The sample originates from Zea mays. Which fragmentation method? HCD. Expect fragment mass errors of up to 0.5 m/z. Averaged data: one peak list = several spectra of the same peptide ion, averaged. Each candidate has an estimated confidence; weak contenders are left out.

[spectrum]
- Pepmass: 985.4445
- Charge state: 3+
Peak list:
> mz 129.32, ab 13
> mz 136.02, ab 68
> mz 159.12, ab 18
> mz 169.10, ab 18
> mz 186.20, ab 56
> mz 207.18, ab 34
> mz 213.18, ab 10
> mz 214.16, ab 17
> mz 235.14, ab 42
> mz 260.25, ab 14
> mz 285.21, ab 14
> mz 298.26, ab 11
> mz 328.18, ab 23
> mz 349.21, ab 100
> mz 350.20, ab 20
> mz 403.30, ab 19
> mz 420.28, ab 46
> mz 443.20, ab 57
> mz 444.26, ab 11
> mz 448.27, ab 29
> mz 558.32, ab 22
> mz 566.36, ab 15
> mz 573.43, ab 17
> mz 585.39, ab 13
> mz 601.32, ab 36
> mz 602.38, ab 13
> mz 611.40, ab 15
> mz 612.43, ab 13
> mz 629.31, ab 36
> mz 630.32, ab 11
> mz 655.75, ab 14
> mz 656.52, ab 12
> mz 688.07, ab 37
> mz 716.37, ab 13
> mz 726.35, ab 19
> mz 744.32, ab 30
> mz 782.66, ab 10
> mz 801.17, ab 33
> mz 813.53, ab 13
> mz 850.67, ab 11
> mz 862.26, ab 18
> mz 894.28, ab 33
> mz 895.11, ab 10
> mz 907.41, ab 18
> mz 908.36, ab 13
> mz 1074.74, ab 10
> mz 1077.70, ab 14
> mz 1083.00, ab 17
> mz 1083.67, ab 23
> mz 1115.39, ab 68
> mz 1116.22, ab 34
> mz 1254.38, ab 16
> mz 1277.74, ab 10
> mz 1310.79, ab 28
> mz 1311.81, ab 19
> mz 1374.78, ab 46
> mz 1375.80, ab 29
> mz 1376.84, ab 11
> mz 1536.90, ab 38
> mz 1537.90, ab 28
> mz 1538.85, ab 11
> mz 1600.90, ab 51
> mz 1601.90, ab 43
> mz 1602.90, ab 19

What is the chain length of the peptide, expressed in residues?
25 residues in total.

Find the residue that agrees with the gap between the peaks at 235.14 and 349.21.
Between the peaks lies a gap of 114.07, matching asparagine (N), for which the residue mass is 114.04.

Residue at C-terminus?
Lysine [K].

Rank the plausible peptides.
YANVYDPDDDWPEPAEYTHM[Oxidation]LGVLK (confidence 99%)

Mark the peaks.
[(136.02, "Imm-Y"), (159.12, "Imm-W"), (207.18, "a2"), (235.14, "b2"), (260.25, "y2"), (349.21, "b3"), (350.20, "b3+i"), (420.28, "a4"), (448.27, "b4"), (611.40, "b5"), (688.07, "y12^2"), (726.35, "b6 or b12^2"), (801.17, "y14^2"), (813.53, "y7"), (894.28, "y15^2"), (907.41, "y23^3"), (1077.70, "y9"), (1115.39, "y19^2"), (1254.38, "y21^2"), (1277.74, "y11"), (1374.78, "y12"), (1375.80, "y12+i"), (1600.90, "y14"), (1601.90, "y14+i")]